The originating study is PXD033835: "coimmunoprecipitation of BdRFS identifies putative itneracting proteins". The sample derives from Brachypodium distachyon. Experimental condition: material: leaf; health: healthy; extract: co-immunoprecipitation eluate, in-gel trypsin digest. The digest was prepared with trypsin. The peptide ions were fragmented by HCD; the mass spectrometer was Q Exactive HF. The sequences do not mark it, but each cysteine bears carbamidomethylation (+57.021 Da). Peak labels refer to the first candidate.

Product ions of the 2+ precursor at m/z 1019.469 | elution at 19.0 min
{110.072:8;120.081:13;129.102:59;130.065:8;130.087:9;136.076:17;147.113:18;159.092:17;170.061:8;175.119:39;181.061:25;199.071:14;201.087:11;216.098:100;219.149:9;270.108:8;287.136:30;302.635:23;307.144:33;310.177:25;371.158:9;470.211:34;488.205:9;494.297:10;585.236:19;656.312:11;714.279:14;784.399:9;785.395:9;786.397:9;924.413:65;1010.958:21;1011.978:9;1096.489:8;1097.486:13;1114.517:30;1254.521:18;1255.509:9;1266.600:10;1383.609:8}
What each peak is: {"216.098": "internal GTG", "924.413": "y7", "129.102": "y1-18", "470.211": "y3", "307.144": "y2", "1114.517": "b11", "1010.958": "precursor-17^2", "585.236": "y4", "147.113": "y1", "1254.521": "y11", "136.076": "Y immonium", "159.092": "W immonium", "714.279": "y5", "1097.486": "b11-17", "656.312": "b6", "130.087": "y1-17", "371.158": "internal PGSE", "784.399": "b7", "270.108": "internal GDP"}
Candidate sequences: {"WPGSEVKGTGDPLEDYCK": 0.90}
Formula: C89H132N22O31S | Monoisotopic mass: 2036.9150 Da | Source protein: Glyceraldehyde-3-phosphate dehydrogenase (LOC100829538, A0A0Q3LKL4) | Position in protein: 417-434